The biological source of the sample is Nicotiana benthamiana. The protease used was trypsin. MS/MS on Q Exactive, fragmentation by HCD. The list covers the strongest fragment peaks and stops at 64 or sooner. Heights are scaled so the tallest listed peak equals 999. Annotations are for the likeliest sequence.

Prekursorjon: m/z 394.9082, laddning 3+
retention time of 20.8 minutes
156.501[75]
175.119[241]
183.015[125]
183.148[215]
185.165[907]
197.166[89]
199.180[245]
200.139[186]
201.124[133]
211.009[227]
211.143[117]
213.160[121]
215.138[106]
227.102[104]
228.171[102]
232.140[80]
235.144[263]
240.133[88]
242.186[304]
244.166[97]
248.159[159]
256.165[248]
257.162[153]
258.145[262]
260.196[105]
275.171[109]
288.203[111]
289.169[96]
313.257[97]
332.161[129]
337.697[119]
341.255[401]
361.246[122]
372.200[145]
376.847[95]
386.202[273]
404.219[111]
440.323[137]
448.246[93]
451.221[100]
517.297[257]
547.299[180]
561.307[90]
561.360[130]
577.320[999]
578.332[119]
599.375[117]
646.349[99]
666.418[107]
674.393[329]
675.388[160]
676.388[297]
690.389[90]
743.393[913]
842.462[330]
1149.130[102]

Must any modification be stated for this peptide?
No reportable modification.

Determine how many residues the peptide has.
Residues: 10.

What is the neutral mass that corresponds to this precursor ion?
The calculation (m/z − 1.00728) × 3 returns 1181.703 Da.

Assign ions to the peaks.
a2 (185.165), b2 (213.160), y2-H2O (257.162), y2-NH3 (258.145), y2 (275.171), a3 (313.257), b3 (341.255), y6^2 (372.200), y3-H2O (386.202), b4 (440.323), y4 (517.297), b6 (666.418), y6 (743.393), y7 (842.462)

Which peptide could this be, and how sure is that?
VLKVPEIEQK [0.99]

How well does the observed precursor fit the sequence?
Error +0.7 ppm vs. calculated m/z 394.9079.